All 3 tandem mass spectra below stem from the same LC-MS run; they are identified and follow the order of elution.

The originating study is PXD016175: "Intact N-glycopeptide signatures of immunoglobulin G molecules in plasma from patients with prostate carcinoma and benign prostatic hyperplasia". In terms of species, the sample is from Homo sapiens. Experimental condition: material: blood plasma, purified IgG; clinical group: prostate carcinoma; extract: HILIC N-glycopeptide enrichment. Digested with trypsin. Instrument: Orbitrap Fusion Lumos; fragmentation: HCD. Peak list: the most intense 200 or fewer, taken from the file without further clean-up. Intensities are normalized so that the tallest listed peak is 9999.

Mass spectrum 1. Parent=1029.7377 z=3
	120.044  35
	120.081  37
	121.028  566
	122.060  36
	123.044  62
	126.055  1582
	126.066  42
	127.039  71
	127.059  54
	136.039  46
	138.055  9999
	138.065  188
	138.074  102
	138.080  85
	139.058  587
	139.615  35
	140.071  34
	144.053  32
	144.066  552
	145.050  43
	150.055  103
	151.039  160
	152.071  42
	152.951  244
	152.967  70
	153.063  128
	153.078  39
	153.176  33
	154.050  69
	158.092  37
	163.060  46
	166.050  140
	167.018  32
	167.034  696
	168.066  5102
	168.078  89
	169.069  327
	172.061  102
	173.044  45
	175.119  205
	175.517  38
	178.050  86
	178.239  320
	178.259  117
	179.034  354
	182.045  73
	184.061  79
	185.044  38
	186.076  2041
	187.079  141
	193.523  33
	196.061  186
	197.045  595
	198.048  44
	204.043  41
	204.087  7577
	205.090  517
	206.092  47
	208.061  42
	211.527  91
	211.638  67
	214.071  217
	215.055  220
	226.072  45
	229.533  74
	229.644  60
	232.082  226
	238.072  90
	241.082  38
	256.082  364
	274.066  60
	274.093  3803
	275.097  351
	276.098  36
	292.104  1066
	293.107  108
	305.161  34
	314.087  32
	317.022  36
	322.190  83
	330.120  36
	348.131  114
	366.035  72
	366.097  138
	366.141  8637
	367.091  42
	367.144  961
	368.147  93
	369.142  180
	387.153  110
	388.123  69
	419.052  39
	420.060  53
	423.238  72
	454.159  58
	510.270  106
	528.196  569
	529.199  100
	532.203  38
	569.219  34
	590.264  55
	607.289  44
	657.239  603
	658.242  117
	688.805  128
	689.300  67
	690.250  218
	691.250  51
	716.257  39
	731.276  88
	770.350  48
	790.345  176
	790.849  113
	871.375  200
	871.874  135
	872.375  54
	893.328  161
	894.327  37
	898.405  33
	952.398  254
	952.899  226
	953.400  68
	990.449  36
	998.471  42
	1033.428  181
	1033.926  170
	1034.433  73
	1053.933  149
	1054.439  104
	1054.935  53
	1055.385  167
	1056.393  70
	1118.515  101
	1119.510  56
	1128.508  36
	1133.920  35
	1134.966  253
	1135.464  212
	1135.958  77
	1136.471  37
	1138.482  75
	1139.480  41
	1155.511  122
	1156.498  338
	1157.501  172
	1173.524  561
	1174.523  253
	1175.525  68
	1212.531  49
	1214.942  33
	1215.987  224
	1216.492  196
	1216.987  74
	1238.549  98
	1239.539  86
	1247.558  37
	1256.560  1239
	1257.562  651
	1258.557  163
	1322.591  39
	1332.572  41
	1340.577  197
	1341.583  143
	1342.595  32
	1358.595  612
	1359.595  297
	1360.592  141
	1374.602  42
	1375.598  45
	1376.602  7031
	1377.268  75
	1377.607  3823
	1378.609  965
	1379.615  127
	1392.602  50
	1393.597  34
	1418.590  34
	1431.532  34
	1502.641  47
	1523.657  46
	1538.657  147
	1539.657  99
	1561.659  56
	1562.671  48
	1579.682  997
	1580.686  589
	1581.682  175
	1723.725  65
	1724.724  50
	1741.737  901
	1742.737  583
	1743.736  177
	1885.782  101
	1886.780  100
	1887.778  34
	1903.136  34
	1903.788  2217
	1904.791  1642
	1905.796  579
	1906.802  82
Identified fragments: 138.055 = HexNAc fragment; 144.066 = HexNAc fragment; 168.066 = HexNAc-2H2O; 169.069 = HexNAc-2H2O+i; 175.119 = y1; 186.076 = HexNAc-H2O; 187.079 = HexNAc-H2O+i; 204.087 = HexNAc; 205.090 = HexNAc+i; 206.092 = HexNAc+2i; 274.093 = NeuAc-H2O; 275.097 = NeuAc-H2O+i; 276.098 = NeuAc-H2O+2i; 292.104 = NeuAc; 293.107 = NeuAc+i; 366.141 = HexHexNAc; 367.144 = HexHexNAc+i; 368.147 = HexHexNAc+2i; 369.142 = b3-H2O; 387.153 = b3; 510.270 = y4; 528.196 = Hex2HexNAc; 529.199 = Hex2HexNAc+i; 657.239 = HexHexNAcNeuAc; 658.242 = HexHexNAcNeuAc+i; 688.805 = Y1^2; 689.300 = Y1^2+i; 790.345 = Y2^2; 790.849 = Y2^2+i; 871.375 = Y3^2; 871.874 = Y3^2+i; 872.375 = Y3^2+2i; 952.398 = Y4^2; 952.899 = Y4^2+i; 953.400 = Y4^2+2i; 1033.428 = Y5^2; 1033.926 = Y5^2+i; 1034.433 = Y5^2+2i; 1173.524 = Y0; 1174.523 = Y0+i; 1175.525 = Y0+2i; 1376.602 = Y1; 1377.607 = Y1+i; 1378.609 = Y1+2i; 1379.615 = Y1+3i; 1579.682 = Y2; 1580.686 = Y2+i; 1581.682 = Y2+2i; 1741.737 = Y3; 1742.737 = Y3+i; 1743.736 = Y3+2i; 1903.788 = Y4; 1904.791 = Y4+i; 1905.796 = Y4+2i; 1906.802 = Y4+3i
Rank 1: EEQYN[+1913.6770]STFR
Estimated probability: 90%
Precursor mass error: +1.4 ppm; Bond coverage: 3 of 8; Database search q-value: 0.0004; Order not fixed by the main ion series: E1-Q3, Y4-N5, S6-F8

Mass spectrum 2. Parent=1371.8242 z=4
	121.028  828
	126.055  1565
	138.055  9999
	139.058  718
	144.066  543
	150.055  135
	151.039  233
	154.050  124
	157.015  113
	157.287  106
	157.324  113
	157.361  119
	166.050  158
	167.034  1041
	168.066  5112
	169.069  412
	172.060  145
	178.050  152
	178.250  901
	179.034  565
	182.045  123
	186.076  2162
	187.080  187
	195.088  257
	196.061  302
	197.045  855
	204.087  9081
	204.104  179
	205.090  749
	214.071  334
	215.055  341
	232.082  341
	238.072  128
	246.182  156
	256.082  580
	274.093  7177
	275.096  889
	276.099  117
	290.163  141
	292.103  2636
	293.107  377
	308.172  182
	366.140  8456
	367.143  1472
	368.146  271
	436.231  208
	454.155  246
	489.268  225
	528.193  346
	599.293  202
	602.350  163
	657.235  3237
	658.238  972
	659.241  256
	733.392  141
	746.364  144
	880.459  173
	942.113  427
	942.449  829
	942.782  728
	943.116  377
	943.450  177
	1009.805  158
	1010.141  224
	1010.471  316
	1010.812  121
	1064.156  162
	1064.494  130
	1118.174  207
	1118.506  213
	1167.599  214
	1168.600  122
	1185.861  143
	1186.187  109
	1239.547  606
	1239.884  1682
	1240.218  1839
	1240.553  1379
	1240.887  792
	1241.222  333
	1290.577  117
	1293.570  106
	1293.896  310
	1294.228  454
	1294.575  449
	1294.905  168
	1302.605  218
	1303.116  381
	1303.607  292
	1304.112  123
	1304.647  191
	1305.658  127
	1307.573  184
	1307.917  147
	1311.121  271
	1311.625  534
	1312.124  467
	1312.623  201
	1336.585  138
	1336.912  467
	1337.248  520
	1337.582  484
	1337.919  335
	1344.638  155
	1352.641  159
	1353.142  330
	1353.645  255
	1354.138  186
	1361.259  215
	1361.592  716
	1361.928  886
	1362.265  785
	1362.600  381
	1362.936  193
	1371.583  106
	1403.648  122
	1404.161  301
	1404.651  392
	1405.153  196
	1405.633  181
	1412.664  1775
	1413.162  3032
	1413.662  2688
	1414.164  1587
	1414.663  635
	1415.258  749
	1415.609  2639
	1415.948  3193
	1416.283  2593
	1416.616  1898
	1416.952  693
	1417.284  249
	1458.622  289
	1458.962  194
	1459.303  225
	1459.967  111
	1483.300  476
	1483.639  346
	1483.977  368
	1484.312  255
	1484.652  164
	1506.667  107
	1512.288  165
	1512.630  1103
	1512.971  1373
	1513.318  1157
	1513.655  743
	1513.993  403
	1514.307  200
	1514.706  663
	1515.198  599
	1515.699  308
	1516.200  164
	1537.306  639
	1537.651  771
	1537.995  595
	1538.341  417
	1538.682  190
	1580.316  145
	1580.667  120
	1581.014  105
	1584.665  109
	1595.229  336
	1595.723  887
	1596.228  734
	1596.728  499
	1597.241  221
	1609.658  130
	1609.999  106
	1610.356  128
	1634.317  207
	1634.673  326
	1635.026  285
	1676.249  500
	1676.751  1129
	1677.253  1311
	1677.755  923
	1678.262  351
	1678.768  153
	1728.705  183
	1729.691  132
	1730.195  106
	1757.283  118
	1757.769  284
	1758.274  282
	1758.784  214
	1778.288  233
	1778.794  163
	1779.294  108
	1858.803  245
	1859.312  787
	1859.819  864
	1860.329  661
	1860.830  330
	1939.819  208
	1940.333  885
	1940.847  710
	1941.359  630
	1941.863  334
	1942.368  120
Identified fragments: 138.055 = HexNAc fragment; 139.058 = HexNAc fragment+i; 144.066 = HexNAc fragment; 168.066 = HexNAc-2H2O; 169.069 = HexNAc-2H2O+i; 186.076 = HexNAc-H2O; 187.080 = HexNAc-H2O+i; 195.088 = b2; 204.087 = HexNAc; 205.090 = HexNAc+i; 246.182 = y2; 274.093 = NeuAc-H2O; 275.096 = NeuAc-H2O+i; 276.099 = NeuAc-H2O+2i; 290.163 = b3-H2O; 292.103 = NeuAc; 293.107 = NeuAc+i; 308.172 = b3; 366.140 = HexHexNAc; 367.143 = HexHexNAc+i; 368.146 = HexHexNAc+2i; 436.231 = b4; 489.268 = y4; 528.193 = Hex2HexNAc; 599.293 = b5; 602.350 = y5; 657.235 = HexHexNAcNeuAc; 658.238 = HexHexNAcNeuAc+i; 659.241 = HexHexNAcNeuAc+2i; 733.392 = y6; 746.364 = b6; 880.459 = y7; 942.113 = Y1^3; 942.449 = Y1^3+i; 942.782 = Y1^3+2i; 943.116 = Y1^3+3i; 1009.805 = Y2^3; 1010.141 = Y2^3+i; 1010.471 = Y2^3+2i; 1010.812 = Y2^3+3i; 1167.599 = y10; 1168.600 = y10+i; 1311.121 = Y0^2; 1311.625 = Y0^2+i; 1312.124 = Y0^2+2i; 1312.623 = Y0^2+3i; 1412.664 = Y1^2; 1413.162 = Y1^2+i; 1413.662 = Y1^2+2i; 1414.164 = Y1^2+3i; 1595.229 = Y3^2; 1595.723 = Y3^2+i; 1596.228 = Y3^2+2i; 1596.728 = Y3^2+3i; 1757.283 = Y5^2
Rank 1: HGIQYFNN[+2861.0001]NTQHSSLFMLNEVK via the M+2 peak
Estimated probability: 90%
Bond coverage: 11 of 21; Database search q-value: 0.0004; Order not fixed by the main ion series: H1-G2, N7-H12, S13-L15, N19-E20, V21-K22

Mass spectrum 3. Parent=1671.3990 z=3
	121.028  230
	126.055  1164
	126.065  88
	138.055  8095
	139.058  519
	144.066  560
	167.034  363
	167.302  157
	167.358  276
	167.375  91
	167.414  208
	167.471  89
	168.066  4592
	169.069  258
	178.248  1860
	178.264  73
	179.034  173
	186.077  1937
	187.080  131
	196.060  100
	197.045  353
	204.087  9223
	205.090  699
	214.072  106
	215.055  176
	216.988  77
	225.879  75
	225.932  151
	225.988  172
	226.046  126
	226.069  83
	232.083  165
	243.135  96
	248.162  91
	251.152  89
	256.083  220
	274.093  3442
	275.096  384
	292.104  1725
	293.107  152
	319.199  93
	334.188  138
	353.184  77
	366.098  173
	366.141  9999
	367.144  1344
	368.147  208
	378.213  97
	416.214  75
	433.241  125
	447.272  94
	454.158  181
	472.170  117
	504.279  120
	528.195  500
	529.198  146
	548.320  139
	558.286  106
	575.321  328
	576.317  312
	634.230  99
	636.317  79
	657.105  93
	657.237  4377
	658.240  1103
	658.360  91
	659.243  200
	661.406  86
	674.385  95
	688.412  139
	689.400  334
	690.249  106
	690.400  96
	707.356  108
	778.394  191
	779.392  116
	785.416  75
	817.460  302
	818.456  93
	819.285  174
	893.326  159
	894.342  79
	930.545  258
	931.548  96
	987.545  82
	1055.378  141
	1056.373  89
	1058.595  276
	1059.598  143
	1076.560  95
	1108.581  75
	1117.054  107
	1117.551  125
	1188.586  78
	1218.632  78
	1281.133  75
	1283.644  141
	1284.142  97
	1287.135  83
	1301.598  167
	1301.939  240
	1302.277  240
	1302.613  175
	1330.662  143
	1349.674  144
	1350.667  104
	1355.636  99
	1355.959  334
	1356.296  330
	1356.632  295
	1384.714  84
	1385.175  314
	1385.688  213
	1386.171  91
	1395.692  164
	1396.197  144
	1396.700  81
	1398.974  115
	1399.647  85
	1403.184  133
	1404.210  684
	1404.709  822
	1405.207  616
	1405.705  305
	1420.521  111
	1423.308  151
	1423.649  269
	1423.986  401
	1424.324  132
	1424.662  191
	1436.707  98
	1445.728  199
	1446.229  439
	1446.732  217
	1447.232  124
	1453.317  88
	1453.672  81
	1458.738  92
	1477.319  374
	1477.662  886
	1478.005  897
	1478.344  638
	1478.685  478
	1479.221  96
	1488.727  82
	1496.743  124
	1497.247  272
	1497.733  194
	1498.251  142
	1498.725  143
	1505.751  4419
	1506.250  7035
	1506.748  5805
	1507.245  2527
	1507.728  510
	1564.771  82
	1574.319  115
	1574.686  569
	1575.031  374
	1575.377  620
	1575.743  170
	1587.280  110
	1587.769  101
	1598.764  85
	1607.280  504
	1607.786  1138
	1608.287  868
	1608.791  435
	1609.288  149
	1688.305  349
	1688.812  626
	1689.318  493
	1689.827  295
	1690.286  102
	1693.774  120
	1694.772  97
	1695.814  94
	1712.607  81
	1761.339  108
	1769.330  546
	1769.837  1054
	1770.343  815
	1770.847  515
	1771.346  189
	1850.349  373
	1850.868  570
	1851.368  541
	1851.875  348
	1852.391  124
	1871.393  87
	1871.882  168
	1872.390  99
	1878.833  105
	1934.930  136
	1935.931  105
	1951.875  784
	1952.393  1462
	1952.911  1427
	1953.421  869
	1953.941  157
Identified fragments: 138.055 = HexNAc fragment; 139.058 = HexNAc fragment+i; 144.066 = HexNAc fragment; 168.066 = HexNAc-2H2O; 169.069 = HexNAc-2H2O+i; 186.077 = HexNAc-H2O; 187.080 = HexNAc-H2O+i; 204.087 = HexNAc; 205.090 = HexNAc+i; 251.152 = internal HL; 274.093 = NeuAc-H2O; 275.096 = NeuAc-H2O+i; 292.104 = NeuAc; 293.107 = NeuAc+i; 334.188 = internal PVH; 366.141 = HexHexNAc; 367.144 = HexHexNAc+i; 368.147 = HexHexNAc+2i; 433.241 = y4; 447.272 = internal PVHL; 504.279 = y5; 528.195 = Hex2HexNAc; 529.198 = Hex2HexNAc+i; 548.320 = a5; 558.286 = y6-NH3; 575.321 = y6; 576.317 = b5; 657.237 = HexHexNAcNeuAc; 658.240 = HexHexNAcNeuAc+i; 659.243 = HexHexNAcNeuAc+2i; 661.406 = a6; 688.412 = internal PVHLQL; 689.400 = b6; 690.400 = b6+i; 817.460 = b7; 818.456 = b7+i; 930.545 = b8; 931.548 = b8+i; 1058.595 = b9; 1059.598 = b9+i; 1117.054 = b19^2; 1117.551 = b19^2+i; 1349.674 = b11; 1350.667 = b11+i; 1404.210 = Y0^2; 1404.709 = Y0^2+i; 1405.207 = Y0^2+2i; 1405.705 = Y0^2+3i; 1505.751 = Y1^2; 1506.250 = Y1^2+i; 1506.748 = Y1^2+2i; 1507.245 = Y1^2+3i; 1607.280 = Y2^2; 1607.786 = Y2^2+i; 1608.287 = Y2^2+2i; 1608.791 = Y2^2+3i; 1688.305 = Y3^2; 1688.812 = Y3^2+i; 1689.318 = Y3^2+2i; 1689.827 = Y3^2+3i; 1769.330 = Y4^2; 1769.837 = Y4^2+i; 1770.343 = Y4^2+2i; 1770.847 = Y4^2+3i; 1934.930 = b16; 1935.931 = b16+i
Rank 1: LEPVHLQLQC[+57.0215]MSQEQLAQVAAN[+2204.7724]ATK
Estimated probability: 90%
Precursor mass error: -1.6 ppm; Bond coverage: 10 of 24; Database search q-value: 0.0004; Order not fixed by the main ion series: L1-H5, C10-M11, S12-L16, A17-V19, N22-K25